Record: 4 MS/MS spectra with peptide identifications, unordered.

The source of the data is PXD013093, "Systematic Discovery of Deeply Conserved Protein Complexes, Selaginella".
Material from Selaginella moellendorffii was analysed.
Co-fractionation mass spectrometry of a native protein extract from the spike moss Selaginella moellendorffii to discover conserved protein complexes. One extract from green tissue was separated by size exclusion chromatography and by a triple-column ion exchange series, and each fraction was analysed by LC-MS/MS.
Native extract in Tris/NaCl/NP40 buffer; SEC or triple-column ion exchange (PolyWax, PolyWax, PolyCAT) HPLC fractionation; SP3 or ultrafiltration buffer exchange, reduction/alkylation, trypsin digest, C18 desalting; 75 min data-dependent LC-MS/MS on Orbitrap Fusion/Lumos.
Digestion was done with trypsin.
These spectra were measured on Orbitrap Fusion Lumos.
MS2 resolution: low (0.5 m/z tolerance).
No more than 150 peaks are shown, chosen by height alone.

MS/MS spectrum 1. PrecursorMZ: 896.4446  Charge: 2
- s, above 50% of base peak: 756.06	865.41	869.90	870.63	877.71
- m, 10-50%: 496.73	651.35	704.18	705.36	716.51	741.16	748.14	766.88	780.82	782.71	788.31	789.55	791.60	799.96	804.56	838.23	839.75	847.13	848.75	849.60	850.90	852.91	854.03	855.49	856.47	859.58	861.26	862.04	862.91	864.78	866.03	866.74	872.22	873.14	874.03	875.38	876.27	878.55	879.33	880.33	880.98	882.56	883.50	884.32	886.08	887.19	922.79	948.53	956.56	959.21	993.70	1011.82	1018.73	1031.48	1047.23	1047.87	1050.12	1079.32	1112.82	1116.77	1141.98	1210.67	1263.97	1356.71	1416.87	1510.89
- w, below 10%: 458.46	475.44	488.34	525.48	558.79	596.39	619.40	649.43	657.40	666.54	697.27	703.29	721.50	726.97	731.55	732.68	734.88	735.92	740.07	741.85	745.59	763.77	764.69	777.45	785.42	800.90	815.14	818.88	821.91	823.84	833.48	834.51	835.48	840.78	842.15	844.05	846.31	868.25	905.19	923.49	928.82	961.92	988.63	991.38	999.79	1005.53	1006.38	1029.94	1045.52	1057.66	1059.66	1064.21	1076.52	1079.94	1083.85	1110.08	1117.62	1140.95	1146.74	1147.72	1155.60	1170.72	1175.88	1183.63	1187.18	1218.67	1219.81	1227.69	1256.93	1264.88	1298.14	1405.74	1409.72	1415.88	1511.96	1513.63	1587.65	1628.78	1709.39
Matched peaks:
- y7+, 865.41
- y9+, 1059.66
- y10++, 558.79
- y13++, 740.07
- y14++, 789.55
- b8+, 870.63
- b7-NH3+, 716.51
- parent-H2O++, 887.19
Shortlist:
1. LTVSQFGHGQSNPTYR (prob. 90%)
Molecular formula: C78H118N24O25
Mass error: +2.6 ppm
Bond coverage: 6 of 15

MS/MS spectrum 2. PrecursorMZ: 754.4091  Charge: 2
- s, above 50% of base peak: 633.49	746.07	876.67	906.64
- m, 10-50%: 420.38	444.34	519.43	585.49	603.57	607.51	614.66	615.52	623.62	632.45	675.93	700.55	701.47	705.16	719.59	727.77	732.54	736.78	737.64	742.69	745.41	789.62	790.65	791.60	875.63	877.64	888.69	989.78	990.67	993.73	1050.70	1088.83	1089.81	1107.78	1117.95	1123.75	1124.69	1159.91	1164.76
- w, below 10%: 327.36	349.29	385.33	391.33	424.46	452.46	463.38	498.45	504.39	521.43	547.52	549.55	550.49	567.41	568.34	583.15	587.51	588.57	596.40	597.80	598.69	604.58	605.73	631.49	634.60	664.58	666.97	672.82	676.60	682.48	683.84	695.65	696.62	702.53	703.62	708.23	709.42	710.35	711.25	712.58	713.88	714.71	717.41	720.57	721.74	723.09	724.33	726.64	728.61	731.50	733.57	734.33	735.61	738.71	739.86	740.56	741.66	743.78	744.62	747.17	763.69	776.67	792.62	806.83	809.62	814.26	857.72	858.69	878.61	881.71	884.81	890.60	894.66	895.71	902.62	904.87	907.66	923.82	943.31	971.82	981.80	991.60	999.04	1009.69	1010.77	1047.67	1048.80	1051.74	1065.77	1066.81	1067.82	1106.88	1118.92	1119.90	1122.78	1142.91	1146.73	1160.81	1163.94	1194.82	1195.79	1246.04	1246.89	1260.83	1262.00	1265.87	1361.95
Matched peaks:
- y3+, 349.29
- y4+, 420.38
- y6+, 633.49
- y7+, 732.54
- y8+, 789.62
- y9+, 876.67
- y10+, 989.78
- y11+, 1117.95
- y12++, 623.62
- y13++, 705.16
- b3+, 391.33
- b5+, 632.45
- b6+, 719.59
- b7+, 776.67
- b8+, 875.63
- b10+, 1088.83
- b11+, 1159.91
- b12+, 1260.83
- b13+, 1361.95
- b6-H2O+, 701.47
- b8-H2O+, 857.72
- b4+ or y5+, 519.43
- y12-H2O++ or b5-H2O+, 614.66
- y6+ iso1, 634.60
- b6+ iso1, 720.57
- y8+ iso1, 790.65
- y9+ iso1, 877.64
- y10+ iso1, 990.67
- b10+ iso1, 1089.81
- y11+ iso1, 1118.92
- b11+ iso1, 1160.81
- b12+ iso1, 1262.00
Shortlist:
1. VYQQLSGVNVATTK (prob. 99%)
Molecular formula: C66H110N18O22
Mass error: -0.4 ppm
Bond coverage: 12 of 13

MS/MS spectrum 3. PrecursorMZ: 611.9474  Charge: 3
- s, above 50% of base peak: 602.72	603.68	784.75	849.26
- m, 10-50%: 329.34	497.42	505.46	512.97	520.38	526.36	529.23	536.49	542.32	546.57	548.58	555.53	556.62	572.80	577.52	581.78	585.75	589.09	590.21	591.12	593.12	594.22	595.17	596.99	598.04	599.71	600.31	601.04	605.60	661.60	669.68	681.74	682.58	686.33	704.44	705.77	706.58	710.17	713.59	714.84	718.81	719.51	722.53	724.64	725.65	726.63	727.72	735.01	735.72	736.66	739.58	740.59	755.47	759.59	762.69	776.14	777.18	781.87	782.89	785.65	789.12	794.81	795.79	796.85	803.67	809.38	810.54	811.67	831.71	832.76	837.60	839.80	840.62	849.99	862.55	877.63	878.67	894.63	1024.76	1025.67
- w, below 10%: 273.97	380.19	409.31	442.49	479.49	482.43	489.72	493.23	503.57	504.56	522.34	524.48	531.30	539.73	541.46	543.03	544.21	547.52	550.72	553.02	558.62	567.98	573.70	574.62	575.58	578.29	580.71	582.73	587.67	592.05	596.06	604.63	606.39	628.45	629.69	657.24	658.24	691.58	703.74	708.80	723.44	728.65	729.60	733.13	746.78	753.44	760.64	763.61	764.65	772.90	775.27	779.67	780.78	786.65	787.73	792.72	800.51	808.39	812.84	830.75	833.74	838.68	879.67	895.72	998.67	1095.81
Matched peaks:
- y3+, 409.31
- y4+, 546.57
- y5+, 661.60
- y7+, 877.63
- y8+, 1024.76
- y8++, 512.97
- y9+, 1095.81
- y9++, 548.58
- y11++, 669.68
- y13++, 784.75
- y14++, 849.26
- b4+, 497.42
- b6+, 739.58
- b7+, 810.54
- b10++, 587.67
- b12++, 713.59
- b14++, 830.75
- b3-H2O+, 380.19
- b7+ iso1, 811.67
- y7+ iso1, 878.67
- y8+ iso1, 1025.67
Shortlist:
1. HEMVLEAFDTDHYAR (prob. 99%)
Molecular formula: C80H116N22O26S
Mass error: +2.8 ppm
Bond coverage: 10 of 14

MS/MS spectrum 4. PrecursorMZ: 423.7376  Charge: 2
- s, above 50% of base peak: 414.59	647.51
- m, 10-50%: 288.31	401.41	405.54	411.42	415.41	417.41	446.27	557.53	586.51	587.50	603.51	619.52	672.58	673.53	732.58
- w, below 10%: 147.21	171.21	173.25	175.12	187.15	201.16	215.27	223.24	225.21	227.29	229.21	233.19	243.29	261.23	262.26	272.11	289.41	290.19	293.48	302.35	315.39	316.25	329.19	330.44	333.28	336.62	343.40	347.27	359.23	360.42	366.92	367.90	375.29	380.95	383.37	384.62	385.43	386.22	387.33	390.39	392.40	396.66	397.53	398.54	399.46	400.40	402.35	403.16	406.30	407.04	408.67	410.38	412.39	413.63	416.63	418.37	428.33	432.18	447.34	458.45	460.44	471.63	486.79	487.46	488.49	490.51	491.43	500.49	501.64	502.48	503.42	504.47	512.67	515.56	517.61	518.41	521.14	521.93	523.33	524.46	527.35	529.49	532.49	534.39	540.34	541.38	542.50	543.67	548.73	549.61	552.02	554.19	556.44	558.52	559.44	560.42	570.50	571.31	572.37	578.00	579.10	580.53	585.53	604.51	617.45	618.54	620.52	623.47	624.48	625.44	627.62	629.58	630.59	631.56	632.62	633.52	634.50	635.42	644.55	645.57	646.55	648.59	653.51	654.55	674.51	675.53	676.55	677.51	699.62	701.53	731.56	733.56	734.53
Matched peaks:
- y2+, 288.31
- y3+, 401.41
- y4+, 500.49
- y5+, 557.53
- y6+, 672.58
- b3+, 290.19
- b4+, 347.27
- b5+, 446.27
- b4-H2O+, 329.19
- a2+, 147.21
- b2+ or y1+, 175.12
- parent-H2O++, 414.59
- y3+ iso1, 402.35
- b5+ iso1, 447.34
- y6+ iso1, 673.53
Shortlist:
1. SSDGVLLR (prob. 99%)
Molecular formula: C35H63N11O13
Mass error: -0.0 ppm
Bond coverage: 5 of 7